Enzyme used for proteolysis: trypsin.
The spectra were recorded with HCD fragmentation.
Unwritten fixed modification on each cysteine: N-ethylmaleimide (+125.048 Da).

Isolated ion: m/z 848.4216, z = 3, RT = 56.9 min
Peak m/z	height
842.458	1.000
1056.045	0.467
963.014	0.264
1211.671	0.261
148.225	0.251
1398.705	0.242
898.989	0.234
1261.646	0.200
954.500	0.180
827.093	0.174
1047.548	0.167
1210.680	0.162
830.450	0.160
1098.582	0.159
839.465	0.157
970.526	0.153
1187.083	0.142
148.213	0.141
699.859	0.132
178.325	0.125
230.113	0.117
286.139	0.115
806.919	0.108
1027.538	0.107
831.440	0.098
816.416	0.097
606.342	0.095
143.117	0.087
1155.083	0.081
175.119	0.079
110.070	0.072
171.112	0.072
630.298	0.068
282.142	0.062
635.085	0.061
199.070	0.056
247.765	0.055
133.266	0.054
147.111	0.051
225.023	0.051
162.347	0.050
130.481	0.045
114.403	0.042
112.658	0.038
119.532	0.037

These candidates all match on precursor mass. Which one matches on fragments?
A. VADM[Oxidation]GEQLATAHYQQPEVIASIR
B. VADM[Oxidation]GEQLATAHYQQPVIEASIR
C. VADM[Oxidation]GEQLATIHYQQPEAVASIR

Answer: C, VADM[Oxidation]GEQLATIHYQQPEAVASIR. Matches among the b and y ions: 10 for A, 10 for B and 15 for C.

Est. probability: 99%
Interpreted peaks: 110.070: immonium H; 143.117: a2+; 171.112: b2+; 175.119: y1+; 286.139: b3+; 699.859: y12++; 806.919: y14++; 827.093: prec-CH4SO+++; 842.458: y8+; 898.989: y16++; 954.500: y17-NH3++; 963.014: y17++; 970.526: y9+; 1027.538: y18++; 1047.548: y19-NH3++; 1056.045: y19++; 1098.582: y10+; 1155.083: y21-CH4SO++; 1187.083: y21++; 1261.646: y11+; 1398.705: y12+